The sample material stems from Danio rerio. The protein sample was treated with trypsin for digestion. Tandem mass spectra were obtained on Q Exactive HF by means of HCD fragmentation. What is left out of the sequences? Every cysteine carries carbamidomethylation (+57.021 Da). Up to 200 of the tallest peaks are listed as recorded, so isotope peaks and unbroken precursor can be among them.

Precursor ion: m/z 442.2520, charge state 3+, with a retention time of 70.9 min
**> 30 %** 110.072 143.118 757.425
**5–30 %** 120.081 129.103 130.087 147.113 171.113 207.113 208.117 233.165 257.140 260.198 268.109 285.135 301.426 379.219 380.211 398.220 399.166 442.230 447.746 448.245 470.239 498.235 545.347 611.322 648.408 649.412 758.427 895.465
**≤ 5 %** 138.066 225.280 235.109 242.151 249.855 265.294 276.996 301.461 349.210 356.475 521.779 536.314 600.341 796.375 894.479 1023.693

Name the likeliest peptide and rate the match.
1) GLLFHPDWVIK [0.99]

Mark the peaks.
imm H at 110.072 | imm F at 120.081 | y1-H2O at 129.103 | y1-NH3 at 130.087 | a2 at 143.118 | y1 at 147.113 | b2 at 171.113 | int FH-CO at 257.140 | y2 at 260.198 | int FH at 285.135 | y6++ at 379.219 | int LFH at 398.220 | int PDW at 399.166 | y7++ at 447.746 | y7++ iso1 at 448.245 | int PDWV at 498.235 | y4 at 545.347 | int PDWVI at 611.322 | y6 at 757.425 | y6 iso1 at 758.427 | y7 at 894.479

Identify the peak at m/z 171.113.
Peak m/z 171.113 -> b2: the first 2 residues (GL), charge 1+.